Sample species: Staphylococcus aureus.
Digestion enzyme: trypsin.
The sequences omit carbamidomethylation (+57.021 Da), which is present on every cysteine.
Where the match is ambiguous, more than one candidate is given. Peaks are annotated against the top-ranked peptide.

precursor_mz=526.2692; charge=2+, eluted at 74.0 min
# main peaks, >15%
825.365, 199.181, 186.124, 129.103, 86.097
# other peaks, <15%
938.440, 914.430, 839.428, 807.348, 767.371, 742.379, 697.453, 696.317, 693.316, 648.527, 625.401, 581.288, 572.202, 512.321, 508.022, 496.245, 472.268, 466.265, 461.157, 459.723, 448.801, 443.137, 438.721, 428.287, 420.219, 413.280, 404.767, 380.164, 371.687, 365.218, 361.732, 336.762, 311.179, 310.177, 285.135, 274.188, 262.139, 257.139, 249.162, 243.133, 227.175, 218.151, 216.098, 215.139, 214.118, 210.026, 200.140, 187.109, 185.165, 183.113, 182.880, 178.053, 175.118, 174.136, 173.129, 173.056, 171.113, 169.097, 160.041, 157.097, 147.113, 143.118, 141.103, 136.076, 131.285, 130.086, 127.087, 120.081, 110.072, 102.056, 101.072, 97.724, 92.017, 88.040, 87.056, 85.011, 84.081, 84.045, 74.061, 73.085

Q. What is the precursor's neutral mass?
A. 1050.524 Da, from (m/z − 1.00728) × 2.

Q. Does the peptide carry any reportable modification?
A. No modification to report.

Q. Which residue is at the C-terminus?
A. K (lysine).

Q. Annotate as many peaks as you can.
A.
| m/z | ion |
|---|---|
| 147.113 | y1 +K |
| 218.151 | y2 +A |
| 365.218 | y3 +F |
| 466.265 | y4 +T |
| 581.288 | y5 +D |
| 696.317 | y6 +D |
| 825.365 | y7 +E |
| 938.440 | y8 +L |
| 227.175 | b2 +IL |
| 129.103 | y1-H2O |
| 130.086 | y1-NH3 |
| 200.140 | y2-H2O |
| 807.348 | y7-H2O |
| 199.181 | a2 |
| 215.139 | internal LE-CO |
| 243.133 | internal LE |
| 74.061 | imm T |
| 84.045 | imm E-H2O |
| 84.081 | imm K-NH3 |
| 86.097 | imm L/I |
| 88.040 | imm D |
| 102.056 | imm E |
| 120.081 | imm F |

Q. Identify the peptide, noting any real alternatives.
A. ILEDDTFAK - 99%

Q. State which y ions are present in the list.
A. y1, y2, y3, y4, y5, y6, y7 and y8.